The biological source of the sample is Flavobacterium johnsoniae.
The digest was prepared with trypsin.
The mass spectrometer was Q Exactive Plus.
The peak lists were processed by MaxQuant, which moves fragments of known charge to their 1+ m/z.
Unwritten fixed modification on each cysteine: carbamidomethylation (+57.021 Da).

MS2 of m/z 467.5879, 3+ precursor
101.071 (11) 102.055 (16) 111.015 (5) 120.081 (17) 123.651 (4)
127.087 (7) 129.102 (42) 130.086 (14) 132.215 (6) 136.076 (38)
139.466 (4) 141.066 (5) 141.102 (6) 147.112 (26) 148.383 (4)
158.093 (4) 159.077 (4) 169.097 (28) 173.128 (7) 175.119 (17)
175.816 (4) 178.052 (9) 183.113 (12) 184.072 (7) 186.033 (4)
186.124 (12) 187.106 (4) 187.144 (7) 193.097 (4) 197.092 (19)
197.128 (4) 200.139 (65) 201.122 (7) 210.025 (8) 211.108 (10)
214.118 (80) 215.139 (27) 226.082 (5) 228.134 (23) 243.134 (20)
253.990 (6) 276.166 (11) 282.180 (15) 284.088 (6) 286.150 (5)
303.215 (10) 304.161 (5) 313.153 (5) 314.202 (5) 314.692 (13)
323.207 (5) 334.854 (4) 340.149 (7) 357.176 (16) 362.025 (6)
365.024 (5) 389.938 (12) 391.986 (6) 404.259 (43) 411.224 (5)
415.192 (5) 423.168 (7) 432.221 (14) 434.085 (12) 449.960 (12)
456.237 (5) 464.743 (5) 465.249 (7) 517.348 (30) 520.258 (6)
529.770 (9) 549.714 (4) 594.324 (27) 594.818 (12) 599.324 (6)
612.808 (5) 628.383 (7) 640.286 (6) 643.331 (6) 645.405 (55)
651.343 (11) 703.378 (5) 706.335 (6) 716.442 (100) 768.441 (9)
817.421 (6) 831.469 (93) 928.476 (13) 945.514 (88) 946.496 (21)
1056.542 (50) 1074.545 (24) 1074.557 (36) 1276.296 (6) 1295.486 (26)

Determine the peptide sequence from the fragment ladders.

With a charge of 3+, the precursor at m/z 467.5879 amounts to 1399.742 Da as a neutral molecule.

y ladder, read from the C-terminal end, beginning with water plus a proton (19.018):
y1 147.112: +128.094 = K
y2 303.215: +156.103 = R
y3 404.259: +101.044 = T
y4 517.348: +113.089 = L/I
y5 645.405: +128.057 = Q
y6 716.442: +71.037 = A
y7 831.469: +115.027 = perhaps D
y8 945.514: +114.045 = N
y9 1074.557: +129.043 = E
MH+ exceeds the last y ion by 326.19, corresponding to a gap that this step does not resolve

Together the steps give [326.19 Da]EN[115.027 Da]AQLTRK, with each open stretch written as its mass. Mass does not tell L from I, so L stands for either.

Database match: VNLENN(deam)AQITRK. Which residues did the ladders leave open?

- VNL: calculated 326.195, observed 326.19
- N(deam): calculated 115.027, observed 115.027
The peptide's calculated mass is 1399.742 Da.

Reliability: 98%
Peaks accounted for: 147.112 is y1; 303.215 is y2; 404.259 is y3; 517.348 is y4; 645.405 is y5; 323.207 is y5^2; 716.442 is y6; 831.469 is y7; 945.514 is y8; 1074.557 is y9; 594.324 is y10^2; 651.343 is y11^2; 214.118 is b2; 129.102 is y1-H2O; 130.086 is y1-NH3; 628.383 is y5-NH3; 314.202 is y5-H2O^2; 314.692 is y5-NH3^2; 928.476 is y8-NH3; 464.743 is y8-NH3^2; 1056.542 is y9-H2O; 197.092 is b2-NH3; 186.124 is a2; 187.144 is int. IT-CO; 197.128 is int. IT-H2O; 200.139 is int. NL-CO; 215.139 is int. IT; 228.134 is int. NL; 243.134 is int. LE; 357.176 is int. NLE; 101.071 is immonium Q; 102.055 is immonium E